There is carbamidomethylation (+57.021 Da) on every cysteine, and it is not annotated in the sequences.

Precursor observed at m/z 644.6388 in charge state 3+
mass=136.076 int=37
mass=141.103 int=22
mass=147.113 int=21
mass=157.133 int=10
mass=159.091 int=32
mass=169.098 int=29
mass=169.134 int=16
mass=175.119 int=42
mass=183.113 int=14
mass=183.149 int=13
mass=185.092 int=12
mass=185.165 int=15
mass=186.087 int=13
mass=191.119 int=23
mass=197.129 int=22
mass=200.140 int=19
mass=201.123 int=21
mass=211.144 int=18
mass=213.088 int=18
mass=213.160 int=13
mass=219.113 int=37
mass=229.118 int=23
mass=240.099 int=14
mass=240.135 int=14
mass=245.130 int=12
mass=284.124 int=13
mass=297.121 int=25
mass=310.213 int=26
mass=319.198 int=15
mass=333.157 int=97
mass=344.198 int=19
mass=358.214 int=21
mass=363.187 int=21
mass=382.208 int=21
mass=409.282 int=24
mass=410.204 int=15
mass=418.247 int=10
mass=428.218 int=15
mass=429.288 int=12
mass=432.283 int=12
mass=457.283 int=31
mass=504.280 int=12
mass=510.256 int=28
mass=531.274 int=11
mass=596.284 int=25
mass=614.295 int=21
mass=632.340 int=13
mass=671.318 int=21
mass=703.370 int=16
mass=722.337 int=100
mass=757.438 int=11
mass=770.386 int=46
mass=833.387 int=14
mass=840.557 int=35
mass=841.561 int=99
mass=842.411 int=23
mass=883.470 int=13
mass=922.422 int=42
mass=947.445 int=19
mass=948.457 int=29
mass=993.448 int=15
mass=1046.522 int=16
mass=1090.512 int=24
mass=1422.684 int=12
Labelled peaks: 147.113 y1, 363.187 y3, 510.256 y4, 722.337 y6, 922.422 y8, 993.448 y9, 1090.512 y10, 428.218 b4, 614.295 b5, 842.411 b7, 240.099 b2-H2O, 297.121 b3-H2O, 410.204 b4-H2O, 596.284 b5-H2O, 240.135 int(PAA), 284.124 int(DPA), 159.091 imm(W)
ID: EQGLWLDPAAEPDFSEK (firm, 99%)
Formula: C87H126N20O30; Monoisotopic mass: 1930.8949 Da; Source protein: Aconitate hydratase (acnA, A0ABY3YWV9); Protein positions: 337-353; Residues the ladder does not order: E1-L4, L6-D7, A10-E11, P12-D13, S15-E16

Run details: Biological source: Streptomyces rimosus subsp. rimosus. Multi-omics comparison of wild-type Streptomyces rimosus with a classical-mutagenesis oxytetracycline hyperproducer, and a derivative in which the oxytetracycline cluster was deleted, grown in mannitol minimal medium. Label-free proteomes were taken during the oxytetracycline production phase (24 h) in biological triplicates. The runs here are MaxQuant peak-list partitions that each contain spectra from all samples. Experimental condition: material: cells. Digestion protease: trypsin. The spectra were recorded on Q Exactive HF. Fragment peaks have been charge-reduced to 1+ wherever their charge could be determined.